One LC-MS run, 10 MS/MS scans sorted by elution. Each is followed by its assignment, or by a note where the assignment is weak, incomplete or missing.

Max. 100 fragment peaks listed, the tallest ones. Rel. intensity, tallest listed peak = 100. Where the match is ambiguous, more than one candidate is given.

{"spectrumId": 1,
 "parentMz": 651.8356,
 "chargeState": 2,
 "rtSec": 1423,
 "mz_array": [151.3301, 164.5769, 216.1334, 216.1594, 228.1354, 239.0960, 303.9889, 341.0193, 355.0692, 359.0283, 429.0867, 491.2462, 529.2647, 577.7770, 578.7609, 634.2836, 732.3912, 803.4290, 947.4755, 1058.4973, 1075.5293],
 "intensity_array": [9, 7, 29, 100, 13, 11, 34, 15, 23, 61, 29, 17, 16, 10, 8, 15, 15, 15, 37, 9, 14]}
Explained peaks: 228.1354 b2; 491.2462 y5; 529.2647 y11-H2O 2+; 732.3912 y7; 803.4290 y8; 947.4755 y10; 1058.4973 y11-NH3; 1075.5293 y11
Possible identities:
  LNQGSALQTEGGK	fairly confident

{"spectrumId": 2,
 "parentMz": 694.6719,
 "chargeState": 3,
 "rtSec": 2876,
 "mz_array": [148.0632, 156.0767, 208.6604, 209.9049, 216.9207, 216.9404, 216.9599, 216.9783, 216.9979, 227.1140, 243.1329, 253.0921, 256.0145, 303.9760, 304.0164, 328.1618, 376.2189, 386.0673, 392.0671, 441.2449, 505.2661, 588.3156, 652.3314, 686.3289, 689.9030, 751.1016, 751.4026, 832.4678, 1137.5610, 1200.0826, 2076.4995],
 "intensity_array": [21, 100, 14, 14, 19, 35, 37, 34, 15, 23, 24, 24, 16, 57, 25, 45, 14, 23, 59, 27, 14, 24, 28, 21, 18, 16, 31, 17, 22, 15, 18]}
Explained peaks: 243.1329 b2; 376.2189 y3; 505.2661 y4; 652.3314 y5; 751.4026 y6; 832.4678 y7-H2O
Possible identities:
  LEEREAGTTEDVVFEQTK with an M+1 precursor	fairly confident

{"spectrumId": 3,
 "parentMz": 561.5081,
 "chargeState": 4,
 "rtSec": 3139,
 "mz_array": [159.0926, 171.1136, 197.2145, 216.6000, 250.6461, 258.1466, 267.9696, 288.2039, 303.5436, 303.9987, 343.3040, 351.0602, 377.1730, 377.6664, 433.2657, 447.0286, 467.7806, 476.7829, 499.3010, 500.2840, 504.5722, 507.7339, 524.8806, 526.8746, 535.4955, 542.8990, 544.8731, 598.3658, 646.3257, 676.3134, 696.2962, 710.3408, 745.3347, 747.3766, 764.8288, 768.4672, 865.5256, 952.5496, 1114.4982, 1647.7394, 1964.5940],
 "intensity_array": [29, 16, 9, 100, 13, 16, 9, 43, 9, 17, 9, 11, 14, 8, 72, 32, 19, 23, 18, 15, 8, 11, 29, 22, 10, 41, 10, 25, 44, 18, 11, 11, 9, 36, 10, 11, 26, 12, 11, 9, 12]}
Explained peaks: 159.0926 immonium W; 250.6461 y4 2+; 288.2039 y2; 377.1730 b6 2+; 500.2840 y4; 676.3134 y15 3+
Possible identities:
  SQHERDPYYQWDHPDLR with an M+1 precursor	tentative

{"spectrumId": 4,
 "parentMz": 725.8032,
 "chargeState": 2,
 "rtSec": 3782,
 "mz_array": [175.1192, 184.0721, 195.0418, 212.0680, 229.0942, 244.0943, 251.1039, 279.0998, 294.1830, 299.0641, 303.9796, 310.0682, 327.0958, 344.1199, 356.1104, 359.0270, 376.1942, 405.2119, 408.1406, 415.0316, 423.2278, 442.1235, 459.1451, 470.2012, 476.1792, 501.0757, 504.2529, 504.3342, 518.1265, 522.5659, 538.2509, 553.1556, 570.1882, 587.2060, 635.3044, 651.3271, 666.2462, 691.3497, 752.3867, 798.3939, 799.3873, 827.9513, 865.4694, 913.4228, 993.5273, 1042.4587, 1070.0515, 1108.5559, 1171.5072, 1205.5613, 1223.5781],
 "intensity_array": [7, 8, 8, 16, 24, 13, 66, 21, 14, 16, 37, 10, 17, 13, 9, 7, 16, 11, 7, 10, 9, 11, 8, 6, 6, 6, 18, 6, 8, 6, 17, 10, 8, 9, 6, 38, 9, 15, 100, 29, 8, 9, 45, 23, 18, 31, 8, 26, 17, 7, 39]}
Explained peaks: 175.1192 y1; 251.1039 a2; 279.0998 b2; 376.1942 y3; 408.1406 b3; 504.2529 y4; 651.3271 y5; 798.3939 y6; 913.4228 y7; 1042.4587 y8; 1171.5072 y9
Possible identities:
  DYEEDFFQNSR with an M+1 precursor	confident

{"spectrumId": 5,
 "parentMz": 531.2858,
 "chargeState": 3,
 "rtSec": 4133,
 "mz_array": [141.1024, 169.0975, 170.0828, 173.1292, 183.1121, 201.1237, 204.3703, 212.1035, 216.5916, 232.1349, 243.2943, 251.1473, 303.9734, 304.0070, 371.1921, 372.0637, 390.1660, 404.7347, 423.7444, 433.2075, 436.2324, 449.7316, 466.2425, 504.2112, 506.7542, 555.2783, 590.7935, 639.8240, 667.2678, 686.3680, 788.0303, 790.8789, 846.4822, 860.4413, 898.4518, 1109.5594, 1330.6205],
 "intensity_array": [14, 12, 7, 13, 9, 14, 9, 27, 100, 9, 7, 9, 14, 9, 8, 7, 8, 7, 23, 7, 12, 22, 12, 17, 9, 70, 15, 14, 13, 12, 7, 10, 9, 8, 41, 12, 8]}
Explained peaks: 173.1292 a2; 183.1121 b2-H2O; 201.1237 b2; 436.2324 y4; 449.7316 y8 2+; 506.7542 y9 2+; 555.2783 y10 2+; 590.7935 y11 2+; 686.3680 y6; 898.4518 y8; 1109.5594 y10
Possible identities:
  ISLPAPNPDHIGGFR with an M+1 precursor	confident

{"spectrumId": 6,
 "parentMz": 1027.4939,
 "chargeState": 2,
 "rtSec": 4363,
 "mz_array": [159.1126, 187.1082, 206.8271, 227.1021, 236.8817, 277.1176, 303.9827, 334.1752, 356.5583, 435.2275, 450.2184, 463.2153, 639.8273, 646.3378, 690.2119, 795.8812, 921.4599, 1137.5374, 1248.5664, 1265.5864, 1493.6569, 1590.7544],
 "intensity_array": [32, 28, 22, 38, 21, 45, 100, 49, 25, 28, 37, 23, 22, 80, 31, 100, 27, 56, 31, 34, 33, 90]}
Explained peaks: 159.1126 a2; 187.1082 b2; 227.1021 int. EP; 277.1176 int. FE; 334.1752 b3; 450.2184 y4; 463.2153 b4; 646.3378 y6; 795.8812 y14 2+; 921.4599 y8; 1137.5374 y10; 1248.5664 y11-NH3; 1265.5864 y11; 1590.7544 y14
Possible identities:
  SVFEPEVQSEFQPVTSDK with an M+1 precursor	fairly confident

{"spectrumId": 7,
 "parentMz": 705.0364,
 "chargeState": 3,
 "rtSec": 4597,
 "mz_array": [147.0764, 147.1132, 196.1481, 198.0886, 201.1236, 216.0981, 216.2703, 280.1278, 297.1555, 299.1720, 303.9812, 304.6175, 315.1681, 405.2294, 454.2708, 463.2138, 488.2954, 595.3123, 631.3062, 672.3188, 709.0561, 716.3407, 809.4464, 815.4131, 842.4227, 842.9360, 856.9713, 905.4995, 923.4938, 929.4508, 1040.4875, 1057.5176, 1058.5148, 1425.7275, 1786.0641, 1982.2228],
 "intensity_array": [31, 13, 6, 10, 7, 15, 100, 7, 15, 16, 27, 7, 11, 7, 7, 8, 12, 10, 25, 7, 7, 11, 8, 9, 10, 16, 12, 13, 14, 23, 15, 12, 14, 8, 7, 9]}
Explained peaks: 147.1132 y1; 198.0886 b2-H2O; 216.0981 b2; 297.1555 b3-H2O; 299.1720 int. LGQ; 315.1681 b3; 454.2708 y4; 595.3123 b6-H2O; 716.3407 y6; 809.4464 b8-H2O; 815.4131 y7; 842.4227 y15 2+; 923.4938 b9-H2O; 929.4508 y8; 1040.4875 y9-NH3; 1057.5176 y9; 1058.5148 y9 isotope
Possible identities:
  QSVLGQLTNIQNVDM(ox)GHLK with an M+2 precursor	confident

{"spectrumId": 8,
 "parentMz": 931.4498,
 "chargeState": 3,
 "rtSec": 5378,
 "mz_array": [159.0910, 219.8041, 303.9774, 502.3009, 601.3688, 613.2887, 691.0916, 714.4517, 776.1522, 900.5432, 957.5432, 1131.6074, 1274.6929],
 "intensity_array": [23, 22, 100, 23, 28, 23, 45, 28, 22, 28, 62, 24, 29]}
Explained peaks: 159.0910 immonium W; 502.3009 y5; 601.3688 y6; 613.2887 b6; 714.4517 y7; 900.5432 y8; 957.5432 y9; 1274.6929 y12
Possible identities:
  QEANAVSNSNTSDQAGM(ox)IGWIVQGLGK with an M+1 precursor	fairly confident

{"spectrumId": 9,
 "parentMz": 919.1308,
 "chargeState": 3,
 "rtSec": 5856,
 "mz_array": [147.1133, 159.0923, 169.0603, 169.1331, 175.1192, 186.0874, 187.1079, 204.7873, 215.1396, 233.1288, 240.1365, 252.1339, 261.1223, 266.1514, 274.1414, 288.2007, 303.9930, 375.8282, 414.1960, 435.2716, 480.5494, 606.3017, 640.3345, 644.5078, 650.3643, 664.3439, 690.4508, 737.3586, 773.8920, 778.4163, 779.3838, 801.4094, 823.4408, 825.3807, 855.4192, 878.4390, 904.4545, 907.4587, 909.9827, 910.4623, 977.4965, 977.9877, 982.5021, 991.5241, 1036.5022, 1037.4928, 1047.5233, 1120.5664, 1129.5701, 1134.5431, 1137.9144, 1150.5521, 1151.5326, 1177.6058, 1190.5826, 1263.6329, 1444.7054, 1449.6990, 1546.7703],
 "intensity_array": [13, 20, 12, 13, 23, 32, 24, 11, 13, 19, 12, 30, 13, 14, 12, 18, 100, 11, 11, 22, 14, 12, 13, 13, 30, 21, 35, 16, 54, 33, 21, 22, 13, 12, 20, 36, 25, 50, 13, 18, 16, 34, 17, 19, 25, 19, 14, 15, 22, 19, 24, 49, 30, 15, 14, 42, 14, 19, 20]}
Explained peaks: 169.0603 b2-NH3; 175.1192 y1; 186.0874 b2; 288.2007 y2; 435.2716 y3; 650.3643 y5; 773.8920 y13 2+; 778.4163 y6; 801.4094 b8; 855.4192 y14 2+; 907.4587 y7; 977.4965 y16 2+; 1036.5022 y8; 1150.5521 y9; 1190.5826 b11-H2O; 1263.6329 y10; 1546.7703 y13
Possible identities:
  GQISTSQVFPYPSVLNEEQSQFLR with an M+1 precursor	confident

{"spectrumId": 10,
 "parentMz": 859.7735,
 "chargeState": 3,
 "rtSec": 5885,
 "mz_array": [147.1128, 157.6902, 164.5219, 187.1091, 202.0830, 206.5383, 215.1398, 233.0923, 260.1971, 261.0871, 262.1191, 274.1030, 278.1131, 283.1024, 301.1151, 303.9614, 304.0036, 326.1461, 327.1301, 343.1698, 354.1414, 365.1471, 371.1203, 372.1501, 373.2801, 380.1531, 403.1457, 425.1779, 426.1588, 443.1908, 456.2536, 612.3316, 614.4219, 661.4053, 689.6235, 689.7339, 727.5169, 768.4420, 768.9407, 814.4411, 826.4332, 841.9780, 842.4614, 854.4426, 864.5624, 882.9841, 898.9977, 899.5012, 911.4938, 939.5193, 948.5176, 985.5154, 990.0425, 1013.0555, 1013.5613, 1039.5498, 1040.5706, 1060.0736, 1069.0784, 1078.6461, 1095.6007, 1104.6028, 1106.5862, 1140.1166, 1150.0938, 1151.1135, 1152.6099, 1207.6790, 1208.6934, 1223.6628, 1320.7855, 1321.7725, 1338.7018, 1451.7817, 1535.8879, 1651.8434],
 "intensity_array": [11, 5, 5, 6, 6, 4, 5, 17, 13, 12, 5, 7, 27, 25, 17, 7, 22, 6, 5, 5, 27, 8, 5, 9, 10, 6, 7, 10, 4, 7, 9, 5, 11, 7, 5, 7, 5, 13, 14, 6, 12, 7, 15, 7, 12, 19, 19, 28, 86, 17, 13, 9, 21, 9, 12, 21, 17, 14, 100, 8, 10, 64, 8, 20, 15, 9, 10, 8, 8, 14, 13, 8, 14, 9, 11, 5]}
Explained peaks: 147.1128 y1; 260.1971 y2; 261.0871 b2-NH3; 274.1030 int. SGE; 278.1131 b2; 365.1471 b3; 373.2801 y3; 403.1457 int. SGEE; 614.4219 y6; 727.5169 y7; 768.4420 y14 2+; 768.9407 y14 2+ isotope; 841.9780 y15 2+; 864.5624 y8; 898.9977 y16 2+; 899.5012 y16 2+ isotope; 939.5193 y17-H2O 2+; 948.5176 y17 2+; 1013.0555 y18 2+; 1013.5613 y18 2+ isotope; 1078.6461 y10; 1320.7855 y12; 1535.8879 y14
Possible identities:
  YNSGEEVNFSQLEDVHLAAVILK with an M+2 precursor	fairly confident

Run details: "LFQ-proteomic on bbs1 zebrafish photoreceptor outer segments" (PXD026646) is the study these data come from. organism=Danio rerio. Recorded for this sample: material: photoreceptor outer segments (retina); genotype: wild type sibling; time: adult, 5 months; extract: sucrose gradient enriched outer segments. The proteins had been digested by trypsin. Spectra were acquired by HCD fragmentation; the instrument was Q Exactive HF.